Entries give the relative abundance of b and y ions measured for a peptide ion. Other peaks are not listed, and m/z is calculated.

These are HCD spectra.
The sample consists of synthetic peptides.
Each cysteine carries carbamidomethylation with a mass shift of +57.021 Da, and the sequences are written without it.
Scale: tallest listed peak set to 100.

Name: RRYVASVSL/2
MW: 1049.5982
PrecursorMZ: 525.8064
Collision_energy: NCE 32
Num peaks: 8
132.10 33 y1
219.13 100 y2
367.21 54 b6++
405.23 9 y4
416.74 45 b7++
460.26 74 b8++
733.41 7 b6
832.48 15 b7

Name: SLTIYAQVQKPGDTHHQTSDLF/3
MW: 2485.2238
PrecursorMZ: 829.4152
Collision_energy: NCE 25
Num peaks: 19
166.09 18 y1
201.12 34 b2
279.17 6 y2
302.17 40 b3
415.26 12 b4
578.32 5 b5
677.80 11 y12++
741.85 17 y13++
805.88 5 y14++
855.42 16 y15++
919.45 19 y16++
954.96 46 y17++
1036.50 100 y18++
1085.50 5 y9
1093.04 33 y19++
1104.54 21 b20++
1143.56 40 y20++
1161.08 15 b21++
1354.60 7 y12

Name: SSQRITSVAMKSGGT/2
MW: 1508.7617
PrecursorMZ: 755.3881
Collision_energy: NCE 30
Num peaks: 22
177.09 5 y2
303.13 12 b3
321.14 5 y4
449.24 45 y5
459.23 10 b4
465.75 8 b9++
572.32 6 b5
580.28 18 y6
595.32 4 b11++
604.33 4 y12++
638.84 58 b12++
651.31 16 y7
667.35 22 b13++
668.36 9 y13++
673.36 12 b6
695.86 16 b14++
760.39 11 b7
837.41 6 y9
859.46 44 b8
930.50 62 b9
1061.54 100 b10
1189.64 21 b11

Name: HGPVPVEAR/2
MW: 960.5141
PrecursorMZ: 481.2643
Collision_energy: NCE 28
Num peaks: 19
175.12 5 y1
195.09 89 b2
244.63 1 b5++
246.16 34 y2
286.16 4 y5++
335.70 1 y6++
375.20 1 y3
384.22 2 y7++
391.21 20 b4
412.73 5 y8++
474.27 1 y4
488.26 1 b5
571.32 47 y5
587.33 2 b6
670.39 5 y6
716.37 19 b7
767.44 100 y7
787.41 3 b8
824.46 85 y8